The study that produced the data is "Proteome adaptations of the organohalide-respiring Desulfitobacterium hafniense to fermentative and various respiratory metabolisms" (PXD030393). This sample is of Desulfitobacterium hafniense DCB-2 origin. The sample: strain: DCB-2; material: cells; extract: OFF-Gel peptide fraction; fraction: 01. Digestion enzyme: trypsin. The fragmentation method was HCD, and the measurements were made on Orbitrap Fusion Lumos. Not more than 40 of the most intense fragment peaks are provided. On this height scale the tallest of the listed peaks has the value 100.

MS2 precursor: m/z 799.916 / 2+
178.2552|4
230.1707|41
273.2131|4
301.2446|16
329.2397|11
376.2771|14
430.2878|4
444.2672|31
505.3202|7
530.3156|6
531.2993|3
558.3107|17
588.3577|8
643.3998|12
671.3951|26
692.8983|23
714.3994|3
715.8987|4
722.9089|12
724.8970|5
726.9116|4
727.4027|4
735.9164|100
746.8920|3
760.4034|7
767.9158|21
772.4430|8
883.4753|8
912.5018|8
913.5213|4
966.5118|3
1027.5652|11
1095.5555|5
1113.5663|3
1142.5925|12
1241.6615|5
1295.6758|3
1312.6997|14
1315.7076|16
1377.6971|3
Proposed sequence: (tmt)-VDNLEM(ox)M(ox)EK(tmt), 0.99
Bond coverage: 6 of 8
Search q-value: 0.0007
From protein: Transcriptional regulator, LysR family (Dhaf_4911, B8G0G9)
Taxon: Desulfitobacterium hafniense
Stretches of unproven order: E5-M7
Matched peaks:
y1: 376.2771
y2: 505.3202
b1: 329.2397
b2: 444.2672
b3: 558.3107
b4: 671.3951
y3-CH4SO: 588.3577
b6-CH4SO: 883.4753
a1: 301.2446
a3: 530.3156
a4: 643.3998
precursor-CH4SO++: 767.9158
whole tag: 230.1707